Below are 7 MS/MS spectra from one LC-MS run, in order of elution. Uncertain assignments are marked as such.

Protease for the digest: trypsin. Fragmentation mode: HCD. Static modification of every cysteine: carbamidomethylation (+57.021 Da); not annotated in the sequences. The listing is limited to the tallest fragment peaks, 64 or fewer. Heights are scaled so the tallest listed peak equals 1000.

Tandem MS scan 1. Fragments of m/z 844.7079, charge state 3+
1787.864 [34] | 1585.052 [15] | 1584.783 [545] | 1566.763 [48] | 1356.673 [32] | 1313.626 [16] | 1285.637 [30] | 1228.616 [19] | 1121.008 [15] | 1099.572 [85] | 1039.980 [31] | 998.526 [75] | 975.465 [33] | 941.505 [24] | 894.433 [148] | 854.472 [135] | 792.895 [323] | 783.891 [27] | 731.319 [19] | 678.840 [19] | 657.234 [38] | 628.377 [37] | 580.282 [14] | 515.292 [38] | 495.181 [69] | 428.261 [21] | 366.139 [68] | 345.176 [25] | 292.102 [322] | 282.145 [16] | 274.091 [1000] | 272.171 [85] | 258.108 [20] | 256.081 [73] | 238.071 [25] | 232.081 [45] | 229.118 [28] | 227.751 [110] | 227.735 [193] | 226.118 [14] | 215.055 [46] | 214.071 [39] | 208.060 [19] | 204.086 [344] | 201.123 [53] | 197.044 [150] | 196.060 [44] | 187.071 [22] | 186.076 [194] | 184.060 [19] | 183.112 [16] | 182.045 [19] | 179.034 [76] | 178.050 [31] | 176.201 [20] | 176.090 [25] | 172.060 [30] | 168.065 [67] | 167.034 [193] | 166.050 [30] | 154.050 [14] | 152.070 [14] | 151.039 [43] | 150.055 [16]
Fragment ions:
168.065  HexNAc-2H2O
186.076  HexNAc-H2O
187.071  internal GE
201.123  a(2)+
204.086  HexNAc
229.118  b(2)+
258.108  internal AGE
272.171  y(2)+
274.091  NeuAc-H2O
282.145  b(3)-H2O+
292.102  NeuAc
366.139  HexHexNAc
428.261  y(4)+
515.292  y(5)+
628.377  y(6)+
657.234  HexHexNAcNeuAc
678.840  y(14)++
731.319  b(8)+
792.895  Y0++
854.472  y(8)+
894.433  Y1++
941.505  y(9)+
998.526  y(10)+
1099.572  y(11)+
1228.616  y(12)+
1285.637  y(13)+
1313.626  b(14)+
1356.673  y(14)+
1584.783  Y0+
1787.864  Y1+
Peptide: EVAGETGSPELSGVPR + O-linked sugar of composition HexNAc1Hex1NeuAc2 (+947.323 Da) (site open)
ID confidence: 90%
Competing matches: nothing close

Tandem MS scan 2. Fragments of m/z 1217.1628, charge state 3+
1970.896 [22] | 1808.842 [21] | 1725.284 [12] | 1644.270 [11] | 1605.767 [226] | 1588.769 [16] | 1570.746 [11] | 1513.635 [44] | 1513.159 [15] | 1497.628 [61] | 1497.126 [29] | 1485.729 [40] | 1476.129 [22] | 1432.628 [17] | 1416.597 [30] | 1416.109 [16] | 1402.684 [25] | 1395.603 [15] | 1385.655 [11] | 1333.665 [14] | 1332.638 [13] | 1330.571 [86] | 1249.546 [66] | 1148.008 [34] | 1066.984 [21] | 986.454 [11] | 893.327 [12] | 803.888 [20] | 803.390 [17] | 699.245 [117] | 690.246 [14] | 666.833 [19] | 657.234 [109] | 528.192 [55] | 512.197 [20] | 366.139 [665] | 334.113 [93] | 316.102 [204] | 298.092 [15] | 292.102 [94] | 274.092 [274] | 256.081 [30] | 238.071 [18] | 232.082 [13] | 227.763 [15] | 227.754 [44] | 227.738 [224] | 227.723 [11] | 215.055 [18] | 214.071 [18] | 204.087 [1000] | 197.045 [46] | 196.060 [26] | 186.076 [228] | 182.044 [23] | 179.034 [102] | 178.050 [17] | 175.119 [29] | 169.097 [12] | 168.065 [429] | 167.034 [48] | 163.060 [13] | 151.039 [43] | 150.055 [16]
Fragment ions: none made
Peptide: none found

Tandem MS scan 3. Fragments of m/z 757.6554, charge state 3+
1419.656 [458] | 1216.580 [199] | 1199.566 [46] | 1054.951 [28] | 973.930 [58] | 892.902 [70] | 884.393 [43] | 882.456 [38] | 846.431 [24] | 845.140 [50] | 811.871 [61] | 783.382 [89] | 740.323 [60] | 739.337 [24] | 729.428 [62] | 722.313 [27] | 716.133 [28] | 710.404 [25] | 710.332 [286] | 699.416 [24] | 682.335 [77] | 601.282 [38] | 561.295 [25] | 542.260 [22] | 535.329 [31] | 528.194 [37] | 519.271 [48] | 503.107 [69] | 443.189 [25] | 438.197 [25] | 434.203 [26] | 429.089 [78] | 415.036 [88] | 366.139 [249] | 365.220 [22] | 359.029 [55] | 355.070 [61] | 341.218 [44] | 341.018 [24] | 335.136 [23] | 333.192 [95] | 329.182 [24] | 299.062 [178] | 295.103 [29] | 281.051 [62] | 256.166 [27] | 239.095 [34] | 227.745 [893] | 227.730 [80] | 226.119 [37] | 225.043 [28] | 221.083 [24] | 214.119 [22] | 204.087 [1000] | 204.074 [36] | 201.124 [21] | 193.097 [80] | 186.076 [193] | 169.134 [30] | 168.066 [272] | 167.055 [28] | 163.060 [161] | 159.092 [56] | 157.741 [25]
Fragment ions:
159.092  imm(W)
168.066  HexNAc-2H2O
186.076  HexNAc-H2O
193.097  a(2)+
201.124  internal VT
204.087  HexNAc
214.119  internal NV
333.192  y(2)+
335.136  b(3)+
366.139  HexHexNAc
434.203  b(4)+
519.271  y(3)+
528.194  Hex2HexNAc
682.335  y(4)+
710.332  Y1++
783.382  y(5)+
811.871  Y2++
882.456  y(6)+
884.393  b(7)+
892.902  Y3++
973.930  Y4++
1054.951  Y5++
1216.580  Y0+
1419.656  Y1+
Peptide: GYN[Glycan:HexNAc2Hex4]VTYWWK
ID confidence: 90%
Competing matches: nothing close
Modified residues: an N-glycan of composition HexNAc2Hex4 on N3
Chemical formula: C101H143N15O44
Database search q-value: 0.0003

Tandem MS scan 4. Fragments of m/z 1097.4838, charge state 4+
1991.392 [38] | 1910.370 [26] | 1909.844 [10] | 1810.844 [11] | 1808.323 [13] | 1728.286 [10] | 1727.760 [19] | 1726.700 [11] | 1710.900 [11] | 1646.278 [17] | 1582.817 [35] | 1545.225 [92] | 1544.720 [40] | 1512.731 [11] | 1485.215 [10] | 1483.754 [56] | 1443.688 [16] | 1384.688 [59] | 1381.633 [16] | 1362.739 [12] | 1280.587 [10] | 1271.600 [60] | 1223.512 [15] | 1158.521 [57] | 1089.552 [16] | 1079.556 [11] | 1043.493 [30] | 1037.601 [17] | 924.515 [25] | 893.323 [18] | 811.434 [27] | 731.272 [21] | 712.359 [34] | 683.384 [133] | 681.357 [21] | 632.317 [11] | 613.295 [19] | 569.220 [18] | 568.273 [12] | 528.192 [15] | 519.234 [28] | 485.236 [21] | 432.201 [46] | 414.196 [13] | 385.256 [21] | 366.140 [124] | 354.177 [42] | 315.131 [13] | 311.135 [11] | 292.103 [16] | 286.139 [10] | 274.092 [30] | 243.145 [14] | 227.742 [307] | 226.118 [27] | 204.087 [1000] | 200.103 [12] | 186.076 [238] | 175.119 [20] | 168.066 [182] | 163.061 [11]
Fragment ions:
168.066  HexNAc-2H2O
175.119  y(1)+
186.076  HexNAc-H2O
204.087  HexNAc
226.118  internal PQ
354.177  internal PQQ
366.140  HexHexNAc
432.201  y(3)+
519.234  y(4)+
528.192  Hex2HexNAc
632.317  y(5)+
681.357  b(6)+
1079.556  b(10)+
1158.521  y(21)-NH3++
1223.512  y(10)+
1362.739  b(13)+
1544.720  Y1++
1545.225  Y1++ M+1
1808.323  Y4++
Peptide: VDIPQQPMGIIAVANDTNSCELSPCR plus an N-glycan near 1502 Da; its composition is open
ID confidence: 90%
Competing matches: nothing close

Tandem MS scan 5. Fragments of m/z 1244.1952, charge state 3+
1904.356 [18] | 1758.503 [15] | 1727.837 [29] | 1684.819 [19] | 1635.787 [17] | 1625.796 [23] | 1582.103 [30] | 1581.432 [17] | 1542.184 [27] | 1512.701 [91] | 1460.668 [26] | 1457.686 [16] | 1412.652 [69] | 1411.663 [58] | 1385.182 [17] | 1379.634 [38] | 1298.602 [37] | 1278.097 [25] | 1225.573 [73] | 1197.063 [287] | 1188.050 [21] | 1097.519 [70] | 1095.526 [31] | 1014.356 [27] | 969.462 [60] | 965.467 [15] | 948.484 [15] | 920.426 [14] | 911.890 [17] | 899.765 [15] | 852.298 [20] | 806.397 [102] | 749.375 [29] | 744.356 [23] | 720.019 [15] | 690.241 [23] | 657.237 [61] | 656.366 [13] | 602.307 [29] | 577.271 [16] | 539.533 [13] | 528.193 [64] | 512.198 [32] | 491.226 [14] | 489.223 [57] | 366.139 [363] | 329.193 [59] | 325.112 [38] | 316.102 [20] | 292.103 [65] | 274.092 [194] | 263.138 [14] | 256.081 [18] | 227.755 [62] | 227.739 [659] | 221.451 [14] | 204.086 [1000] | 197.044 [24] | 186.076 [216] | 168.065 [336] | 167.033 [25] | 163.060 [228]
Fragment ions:
168.065  HexNAc-2H2O
186.076  HexNAc-H2O
204.086  HexNAc
263.138  b(2)+
329.193  y(3)+
366.139  HexHexNAc
489.223  y(4)+
528.193  Hex2HexNAc
602.307  y(5)+
749.375  y(6)+
806.397  y(7)+
965.467  b(8)+
969.462  y(8)+
1095.526  Y0++
1097.519  y(9)+
1197.063  Y1++
1225.573  y(10)+
1298.602  Y2++
1379.634  Y3++
1411.663  y(11)+
1460.668  Y4++
1512.701  y(12)+
1625.796  y(13)+
Peptide: VYNSTLTWQQYGFLCGPR with an N-glycan of about 1541 Da, composition not settled
ID confidence: 90%
Competing matches: nothing close

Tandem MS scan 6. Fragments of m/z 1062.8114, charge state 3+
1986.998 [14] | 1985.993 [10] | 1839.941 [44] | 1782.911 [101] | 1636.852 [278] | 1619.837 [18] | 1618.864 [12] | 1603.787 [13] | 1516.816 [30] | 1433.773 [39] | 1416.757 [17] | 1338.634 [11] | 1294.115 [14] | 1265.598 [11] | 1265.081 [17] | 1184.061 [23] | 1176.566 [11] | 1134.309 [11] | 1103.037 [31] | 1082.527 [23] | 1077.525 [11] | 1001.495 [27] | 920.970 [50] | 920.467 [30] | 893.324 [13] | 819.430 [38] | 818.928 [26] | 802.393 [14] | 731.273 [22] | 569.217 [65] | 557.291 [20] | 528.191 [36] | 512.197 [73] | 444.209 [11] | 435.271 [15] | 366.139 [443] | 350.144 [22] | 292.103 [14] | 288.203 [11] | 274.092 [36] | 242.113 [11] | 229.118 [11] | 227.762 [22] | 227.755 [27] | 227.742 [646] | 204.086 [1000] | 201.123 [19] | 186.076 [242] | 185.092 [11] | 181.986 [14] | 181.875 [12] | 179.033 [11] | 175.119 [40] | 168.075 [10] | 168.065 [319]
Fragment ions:
168.065  HexNAc-2H2O
175.119  y(1)+
186.076  HexNAc-H2O
201.123  a(2)+
204.086  HexNAc
229.118  b(2)+
288.203  y(2)+
366.139  HexHexNAc
435.271  y(3)+
444.209  b(4)+
512.197  HexHexNAcFuc
528.191  Hex2HexNAc
557.291  b(5)+
818.928  Y1++
819.430  Y1++ M+1
920.467  Y2++
920.970  Y2++ M+1
1001.495  Y3++
1082.527  Y4++
1433.773  Y0+
1636.852  Y1+
1782.911  Y1+Fuc+
1839.941  Y2+
1985.993  Y2+Fuc+
1986.998  Y2+Fuc+ M+1
Peptide: DITNLINNTFIR with an N-glycan of about 1753 Da, composition not settled
ID confidence: 90%
Competing matches: nothing close

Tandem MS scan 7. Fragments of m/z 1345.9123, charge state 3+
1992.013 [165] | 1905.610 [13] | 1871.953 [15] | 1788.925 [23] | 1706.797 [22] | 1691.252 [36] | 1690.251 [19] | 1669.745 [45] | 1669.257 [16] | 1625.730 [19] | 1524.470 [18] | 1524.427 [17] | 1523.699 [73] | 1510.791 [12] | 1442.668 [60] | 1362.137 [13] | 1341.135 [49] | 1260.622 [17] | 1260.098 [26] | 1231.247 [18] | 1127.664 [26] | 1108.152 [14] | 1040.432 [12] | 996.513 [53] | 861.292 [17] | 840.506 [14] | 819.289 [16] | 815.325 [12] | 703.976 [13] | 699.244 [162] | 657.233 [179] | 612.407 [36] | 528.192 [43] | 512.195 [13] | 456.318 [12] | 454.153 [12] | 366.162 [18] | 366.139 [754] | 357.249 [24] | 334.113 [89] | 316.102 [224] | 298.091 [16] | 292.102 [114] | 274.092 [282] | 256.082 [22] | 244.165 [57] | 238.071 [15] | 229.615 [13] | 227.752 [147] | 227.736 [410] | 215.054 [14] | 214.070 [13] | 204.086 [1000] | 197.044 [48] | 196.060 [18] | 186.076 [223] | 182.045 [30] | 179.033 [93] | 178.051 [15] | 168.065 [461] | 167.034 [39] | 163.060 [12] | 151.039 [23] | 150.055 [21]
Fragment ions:
168.065  HexNAc-2H2O
186.076  HexNAc-H2O
204.086  HexNAc
244.165  y(2)+
274.092  NeuAc-H2O
292.102  NeuAc
357.249  y(3)+
366.139  HexHexNAc
456.318  y(4)+
512.195  HexHexNAcFuc
528.192  Hex2HexNAc
612.407  y(6)+
657.233  HexHexNAcNeuAc
996.513  Y1++
1127.664  y(11)+
1260.098  Y4++
1341.135  Y5++
1788.925  Y0+
1992.013  Y1+
Peptide: LDNTSMSTVIDGVVLPK with an N-glycan of about 2247 Da, composition not settled
ID confidence: 90%
Competing matches: nothing close